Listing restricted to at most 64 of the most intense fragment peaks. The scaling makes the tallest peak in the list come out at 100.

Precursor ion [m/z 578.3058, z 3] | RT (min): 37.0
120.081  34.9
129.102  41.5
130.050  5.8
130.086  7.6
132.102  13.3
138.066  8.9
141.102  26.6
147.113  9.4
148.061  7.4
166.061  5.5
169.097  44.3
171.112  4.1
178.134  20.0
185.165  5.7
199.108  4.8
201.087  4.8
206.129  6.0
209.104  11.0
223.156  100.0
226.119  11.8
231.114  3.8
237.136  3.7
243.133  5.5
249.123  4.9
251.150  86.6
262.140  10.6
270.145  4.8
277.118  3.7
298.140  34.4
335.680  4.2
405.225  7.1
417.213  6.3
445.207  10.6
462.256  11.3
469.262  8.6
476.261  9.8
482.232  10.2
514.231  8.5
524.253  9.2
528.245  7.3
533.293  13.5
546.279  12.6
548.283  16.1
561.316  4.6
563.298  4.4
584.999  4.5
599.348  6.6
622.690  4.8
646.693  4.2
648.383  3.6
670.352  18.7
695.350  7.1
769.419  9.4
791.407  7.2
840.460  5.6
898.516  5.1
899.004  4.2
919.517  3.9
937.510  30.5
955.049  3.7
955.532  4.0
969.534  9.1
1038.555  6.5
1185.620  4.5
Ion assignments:
y1 147.11
y2 262.14
y4 462.26
y5 533.29
y6 670.35
y6 2+ 335.68
y7 769.42
y8 840.46
y9 937.51
y9 2+ 469.26
y10 1038.56
y11 1185.62
b2 251.15
b5 548.28
b6 695.35
y1-H2O 129.10
y1-NH3 130.09
a2 223.16
int PA-CO 141.10
int PA 169.10
int AV 171.11
int TP 199.11
int AE 201.09
int HA 209.10
int FT-H2O 231.11
int VH 237.14
int FT 249.12
int TPA 270.15
int EF 277.12
int PAE 298.14
int PAVH 405.23
int FTPA 417.21
int PAEF 445.21
int PAVHA 476.26
int PAVHAS 563.30
immonium F 120.08
Hits:
- HLPAEFTPAVHASLDK	99%
Formula: C79H121N21O23
Precursor error: +0.7 ppm
Explained intensity: 75%

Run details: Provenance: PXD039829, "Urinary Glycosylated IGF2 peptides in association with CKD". Taxonomy: Homo sapiens. Urine from two healthy volunteers and eight chronic kidney disease patients was analysed by CE-MS/MS to identify naturally occurring O-linked glycopeptides, mainly from IGF2. The design is a small discovery set, with associations tested in a separate large urinary peptide database. Experimental condition: material: urine; method: CE-MS/MS, Orbitrap Velos, positive mode, HCD. Protease: none.